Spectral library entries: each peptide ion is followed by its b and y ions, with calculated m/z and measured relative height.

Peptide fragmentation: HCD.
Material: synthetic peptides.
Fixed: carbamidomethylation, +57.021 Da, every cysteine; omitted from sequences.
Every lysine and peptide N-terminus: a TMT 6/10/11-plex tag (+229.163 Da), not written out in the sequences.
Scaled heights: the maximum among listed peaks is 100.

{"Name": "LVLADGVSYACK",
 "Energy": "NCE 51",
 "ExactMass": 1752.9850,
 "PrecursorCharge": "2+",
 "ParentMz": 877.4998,
 "data": {"798.492": [5, "b6"],"770.407": [1, "y4"],"741.471": [12, "b5"],"626.444": [4, "b4"],"607.344": [4, "y3"],"555.407": [16, "b3"],"536.306": [7, "y2"],"442.323": [50, "b2"],"376.276": [15, "y1"],"343.254": [100, "b1"]}}

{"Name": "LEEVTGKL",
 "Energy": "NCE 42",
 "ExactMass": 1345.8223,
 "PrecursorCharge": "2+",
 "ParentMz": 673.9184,
 "data": {"1004.583": [29, "y7"],"875.540": [28, "y6"],"858.477": [12, "b6"],"801.456": [26, "b5"],"746.497": [20, "y5"],"700.408": [37, "b4"],"647.429": [54, "y4"],"608.371": [15, "b7++"],"601.339": [100, "b3"],"546.381": [46, "y3"],"489.360": [13, "y2"],"472.297": [58, "b2"],"343.254": [65, "b1"]}}

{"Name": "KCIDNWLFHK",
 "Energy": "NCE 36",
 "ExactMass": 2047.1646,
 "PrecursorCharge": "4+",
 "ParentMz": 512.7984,
 "data": {"1089.613": [6, "b5"],"975.570": [1, "b4"],"773.487": [5, "y4"],"768.426": [6, "b8++"],"694.892": [26, "b7++"],"660.403": [43, "y3"],"638.350": [63, "b6++"],"545.310": [99, "b5++"],"537.308": [2, "y6++"],"513.335": [100, "y2"],"488.289": [42, "b4++"],"430.775": [4, "b3++"],"387.247": [2, "y4++"],"376.276": [56, "y1"],"374.233": [3, "b2++"],"330.705": [11, "y3++"],"294.218": [2, "b1++"],"257.171": [42, "y2++"]}}

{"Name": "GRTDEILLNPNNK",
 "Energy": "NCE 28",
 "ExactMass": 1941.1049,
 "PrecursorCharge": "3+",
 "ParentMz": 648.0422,
 "data": {"1241.705": [8, "b9"],"815.457": [17, "y5"],"701.414": [58, "y4"],"621.356": [100, "b9++"],"604.362": [8, "y3"],"564.335": [42, "b8++"],"507.793": [42, "b7++"],"490.319": [8, "y2"],"451.251": [8, "b6++"],"408.232": [8, "y5++"],"394.709": [17, "b5++"],"351.211": [58, "y4++"],"330.187": [25, "b4++"]}}

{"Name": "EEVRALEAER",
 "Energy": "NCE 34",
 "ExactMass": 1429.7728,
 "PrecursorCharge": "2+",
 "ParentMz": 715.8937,
 "data": {"1256.668": [22, "b9"],"1056.589": [24, "b7"],"943.532": [8, "y8"],"927.546": [4, "b6"],"743.425": [8, "b4"],"688.362": [15, "y6"],"628.838": [27, "b9++"],"587.324": [7, "b3"],"536.791": [25, "y9++"],"528.798": [6, "b7++"],"504.241": [3, "y4"],"488.255": [21, "b2"],"472.270": [25, "y8++"],"375.199": [48, "y3"],"359.213": [20, "b1"],"304.162": [4, "y2"],"175.119": [100, "y1"]}}

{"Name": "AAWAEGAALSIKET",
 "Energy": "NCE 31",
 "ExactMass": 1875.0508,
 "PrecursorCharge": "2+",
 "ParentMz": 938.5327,
 "data": {"1575.858": [4, "y13"],"1504.821": [6, "y12"],"1318.742": [13, "y11"],"1270.699": [2, "b11"],"1247.704": [9, "y10"],"1157.615": [4, "b10"],"1118.662": [16, "y9"],"1070.583": [8, "b9"],"1061.640": [4, "y8"],"990.603": [10, "y7"],"957.499": [12, "b8"],"919.566": [10, "y6"],"886.462": [13, "b7"],"879.004": [100, "b13++"],"815.425": [9, "b6"],"814.482": [25, "b12++"],"806.482": [16, "y5"],"758.403": [22, "b5"],"719.450": [8, "y4"],"629.361": [16, "b4"],"606.366": [18, "y3"],"558.324": [26, "b3"],"372.244": [34, "b2"],"301.207": [21, "b1"]}}

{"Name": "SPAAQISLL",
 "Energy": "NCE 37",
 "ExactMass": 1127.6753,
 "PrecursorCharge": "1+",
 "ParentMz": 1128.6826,
 "data": {"997.588": [3, "b8"],"884.504": [18, "b7"],"812.488": [1, "y8"],"797.472": [21, "b6"],"684.388": [100, "b5"],"573.361": [23, "y5"],"556.329": [80, "b4"],"485.292": [59, "b3"],"414.255": [5, "b2"],"317.202": [96, "b1"],"245.186": [2, "y2"]}}

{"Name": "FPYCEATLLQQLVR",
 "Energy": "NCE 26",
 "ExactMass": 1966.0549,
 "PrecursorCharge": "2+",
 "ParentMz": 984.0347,
 "data": {"1792.951": [3, "b13"],"1590.831": [74, "y13"],"1580.798": [2, "b11"],"1493.778": [2, "y12"],"1452.740": [3, "b10"],"1330.715": [6, "y11"],"1324.681": [7, "b9"],"1211.597": [7, "b8"],"1170.684": [5, "y10"],"1098.513": [4, "b7"],"1041.641": [11, "y9"],"997.465": [3, "b6"],"970.604": [6, "y8"],"926.428": [8, "b5"],"869.557": [3, "y7"],"797.385": [4, "b4"],"795.919": [22, "y13++"],"756.473": [5, "y6"],"643.389": [4, "y5"],"637.355": [5, "b3"],"515.330": [2, "y4"],"474.291": [2, "b2"],"387.271": [1, "y3"],"377.239": [100, "b1"],"274.187": [2, "y2"],"175.119": [12, "y1"]}}

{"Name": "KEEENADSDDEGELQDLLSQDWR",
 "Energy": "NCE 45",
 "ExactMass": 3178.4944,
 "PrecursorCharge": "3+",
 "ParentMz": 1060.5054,
 "data": {"1476.722": [2, "b9"],"1459.718": [2, "y12"],"1274.663": [7, "b7"],"1273.654": [3, "y10"],"1160.569": [5, "y9"],"1159.636": [2, "b6"],"1088.599": [7, "b5"],"1032.511": [6, "y8"],"974.556": [6, "b4"],"953.931": [2, "b13++"],"917.484": [16, "y7"],"889.410": [3, "b12++"],"860.899": [4, "b11++"],"845.513": [6, "b3"],"804.400": [7, "y6"],"796.378": [13, "b10++"],"738.865": [10, "b9++"],"730.362": [2, "y12++"],"716.471": [6, "b2"],"691.316": [10, "y5"],"681.351": [3, "b8++"],"637.835": [23, "b7++"],"637.330": [4, "y10++"],"604.284": [2, "y4"],"587.428": [10, "b1"],"580.322": [5, "b6++"],"544.803": [18, "b5++"],"487.782": [13, "b4++"],"476.225": [3, "y3"],"423.260": [13, "b3++"],"361.198": [100, "y2"],"358.739": [8, "b2++"],"294.218": [4, "b1++"],"175.119": [30, "y1"]}}

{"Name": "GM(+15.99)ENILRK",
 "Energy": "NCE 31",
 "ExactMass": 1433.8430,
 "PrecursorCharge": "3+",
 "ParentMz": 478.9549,
 "data": {"1059.582": [4, "b7"],"903.481": [1, "b6"],"790.397": [12, "b5"],"677.313": [25, "b4"],"645.461": [1, "y3"],"563.270": [17, "b3"],"532.377": [3, "y2"],"501.319": [32, "y6++"],"436.798": [100, "y5++"],"434.227": [4, "b2"],"379.776": [8, "y4++"],"376.276": [59, "y1"],"323.234": [8, "y3++"],"287.192": [7, "b1"],"266.692": [4, "y2++"]}}